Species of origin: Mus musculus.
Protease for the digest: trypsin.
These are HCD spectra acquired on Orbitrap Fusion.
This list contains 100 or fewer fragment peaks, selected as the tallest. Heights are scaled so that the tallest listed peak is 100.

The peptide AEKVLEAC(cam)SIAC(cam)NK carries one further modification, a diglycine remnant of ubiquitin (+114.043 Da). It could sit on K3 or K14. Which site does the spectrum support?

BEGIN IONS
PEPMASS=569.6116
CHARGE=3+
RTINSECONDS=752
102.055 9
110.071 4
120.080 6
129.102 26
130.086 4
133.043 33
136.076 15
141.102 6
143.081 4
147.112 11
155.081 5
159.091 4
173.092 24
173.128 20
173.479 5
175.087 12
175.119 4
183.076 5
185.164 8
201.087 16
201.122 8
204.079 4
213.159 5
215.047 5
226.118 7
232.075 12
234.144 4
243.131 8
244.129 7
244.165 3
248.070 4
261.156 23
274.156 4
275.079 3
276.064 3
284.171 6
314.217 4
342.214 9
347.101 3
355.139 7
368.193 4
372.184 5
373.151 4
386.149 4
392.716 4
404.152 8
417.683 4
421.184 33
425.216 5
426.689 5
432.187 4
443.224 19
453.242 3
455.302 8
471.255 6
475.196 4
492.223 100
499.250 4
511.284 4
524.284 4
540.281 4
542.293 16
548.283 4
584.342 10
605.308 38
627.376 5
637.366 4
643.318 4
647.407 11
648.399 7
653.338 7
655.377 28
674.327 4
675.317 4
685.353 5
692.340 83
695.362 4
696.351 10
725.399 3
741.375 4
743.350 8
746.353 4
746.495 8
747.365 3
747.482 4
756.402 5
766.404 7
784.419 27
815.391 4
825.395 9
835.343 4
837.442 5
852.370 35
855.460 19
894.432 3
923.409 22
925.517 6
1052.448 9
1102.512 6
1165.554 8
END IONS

The evidence from y4 at 492.223, y5 at 605.308 and y6 at 692.340 fits K3 and not K14. The site turns out to be K3: AEK(gg)VLEAC(cam)SIAC(cam)NK.

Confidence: firm, 99%
Annotation:
102.055 → immonium E
129.102 → y1-H2O
130.086 → y1-NH3
133.043 → immonium C(cam)
147.112 → y1
173.092 → a2
173.128 → int. SI-CO
183.076 → b2-H2O
185.164 → int. VL-CO
201.087 → b2
201.122 → int. SI
204.079 → int. AC(cam)-CO
213.159 → int. VL
232.075 → int. AC(cam)
243.131 → int. LE
244.129 → y2-NH3
248.070 → int. C(cam)S
261.156 → y2
275.079 → int. C(cam)N
314.217 → int. K(gg)V-CO
342.214 → int. K(gg)V
392.716 → b6(2+)
417.683 → y7-H2O(2+)
421.184 → y3
425.216 → b3-H2O
426.689 → y7(2+)
443.224 → b3
453.242 → int. EK(gg)V-H2O
471.255 → int. EK(gg)V
475.196 → y4-NH3
492.223 → y4
524.284 → b4-H2O
542.293 → b4
584.342 → int. EK(gg)VL
605.308 → y5
637.366 → b5-H2O
655.377 → b5
674.327 → y6-H2O
675.317 → y6-NH3
692.340 → y6
766.404 → b6-H2O
784.419 → b6
835.343 → y7-NH3
837.442 → b7-H2O
852.370 → y7
855.460 → b7
923.409 → y8
1052.448 → y9
1102.512 → b9